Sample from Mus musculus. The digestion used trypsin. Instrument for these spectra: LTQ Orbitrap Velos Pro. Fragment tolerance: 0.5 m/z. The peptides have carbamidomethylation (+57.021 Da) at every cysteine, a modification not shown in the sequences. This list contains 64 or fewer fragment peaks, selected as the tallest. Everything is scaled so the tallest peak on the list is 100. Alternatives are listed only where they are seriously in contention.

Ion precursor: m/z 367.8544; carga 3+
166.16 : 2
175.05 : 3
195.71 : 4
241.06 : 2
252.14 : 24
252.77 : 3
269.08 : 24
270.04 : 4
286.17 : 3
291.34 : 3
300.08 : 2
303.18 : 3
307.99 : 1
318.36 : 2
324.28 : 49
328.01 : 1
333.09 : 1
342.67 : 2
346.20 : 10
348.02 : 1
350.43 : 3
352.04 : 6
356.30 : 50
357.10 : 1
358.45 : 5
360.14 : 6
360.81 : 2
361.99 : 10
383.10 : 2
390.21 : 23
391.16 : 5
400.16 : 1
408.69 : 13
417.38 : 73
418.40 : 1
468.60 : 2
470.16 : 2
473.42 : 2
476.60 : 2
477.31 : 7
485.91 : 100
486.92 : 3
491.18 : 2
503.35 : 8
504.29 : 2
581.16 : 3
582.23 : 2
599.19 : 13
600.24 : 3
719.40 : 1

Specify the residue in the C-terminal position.
The residue is arginine (R).

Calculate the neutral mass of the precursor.
1100.541 Da. Working: subtract the proton mass 1.00728 from the m/z, then multiply by 3.

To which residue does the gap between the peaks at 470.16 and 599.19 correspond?
That is a gap of 129.03, so it matches glutamate (E) (residue mass 129.04).

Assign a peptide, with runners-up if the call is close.
MHNSEISKR
Confidence: 0.99

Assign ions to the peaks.
y1 175.05 | y2 303.18 | y3 390.21 | y3^2 195.71 | y4 503.35 | y4^2 252.14 | y6 719.40 | y6^2 360.14 | y7^2 417.38 | y8^2 485.91 | y8^3 324.28 | b2 269.08 | b4 470.16 | b5 599.19 | b5^2 300.08 | b6^2 356.30 | y2-NH3 286.17 | b5-H2O 581.16 | a2 241.06 | y7-NH3^2 or y7-H2O^2 408.69 | precursor-H2O^3 361.99 | y4 iso1 504.29 | b5 iso1 600.24

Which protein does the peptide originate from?
Transcription factor SOX-14 (Sox14, Q04892), residues 33 to 41; it is shared, with other genes numbering 5.